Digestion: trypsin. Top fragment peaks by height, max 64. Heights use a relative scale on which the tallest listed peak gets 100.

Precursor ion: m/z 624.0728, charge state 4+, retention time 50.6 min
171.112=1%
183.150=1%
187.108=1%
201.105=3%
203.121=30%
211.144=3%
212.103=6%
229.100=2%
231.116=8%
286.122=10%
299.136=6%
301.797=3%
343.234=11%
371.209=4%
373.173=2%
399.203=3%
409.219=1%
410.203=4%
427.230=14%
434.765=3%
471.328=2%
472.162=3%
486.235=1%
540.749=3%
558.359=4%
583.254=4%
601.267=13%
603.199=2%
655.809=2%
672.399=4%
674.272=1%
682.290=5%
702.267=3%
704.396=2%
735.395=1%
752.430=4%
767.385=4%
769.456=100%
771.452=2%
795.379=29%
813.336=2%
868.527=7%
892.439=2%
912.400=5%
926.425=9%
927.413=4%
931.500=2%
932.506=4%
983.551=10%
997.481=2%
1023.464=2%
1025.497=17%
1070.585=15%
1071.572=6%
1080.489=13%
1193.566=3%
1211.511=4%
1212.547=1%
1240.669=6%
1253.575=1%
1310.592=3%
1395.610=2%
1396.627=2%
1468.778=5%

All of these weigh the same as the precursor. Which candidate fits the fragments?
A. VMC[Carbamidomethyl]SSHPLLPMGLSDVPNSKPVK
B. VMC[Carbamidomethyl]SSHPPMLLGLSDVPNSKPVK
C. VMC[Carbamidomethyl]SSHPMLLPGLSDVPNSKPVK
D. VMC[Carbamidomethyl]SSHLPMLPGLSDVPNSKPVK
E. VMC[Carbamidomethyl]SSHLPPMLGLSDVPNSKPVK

Choose A, VMC[Carbamidomethyl]SSHPLLPMGLSDVPNSKPVK. The b and y ion matches total 18 for A, 15 for B, 15 for C, 16 for D and 16 for E.

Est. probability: 99%
Peak identities: 343.234 -> y3 | 471.328 -> y4 | 558.359 -> y5 | 672.399 -> y6 | 769.456 -> y7 | 868.527 -> y8 | 434.765 -> y8++ | 983.551 -> y9 | 1070.585 -> y10 | 1240.669 -> y12 | 1468.778 -> y14 | 231.116 -> b2 | 702.267 -> b6 | 912.400 -> b8 | 1025.497 -> b9 | 1253.575 -> b11 | 1310.592 -> b12 | 655.809 -> b12++ | 752.430 -> y7-NH3 | 203.121 -> a2 | 674.272 -> a6 | 171.112 -> internal GL | 183.150 -> internal PL-CO | 201.105 -> internal PM-CO | 211.144 -> internal PL | 212.103 -> internal PN | 229.100 -> internal PM | 286.122 -> internal PMG | 299.136 -> internal PNS | 373.173 -> internal GLSD | 399.203 -> internal LPMG | 427.230 -> internal PNSK | 472.162 -> internal C[Carbamidomethyl]SSH | 486.235 -> internal PMGLS | 601.267 -> internal PMGLSD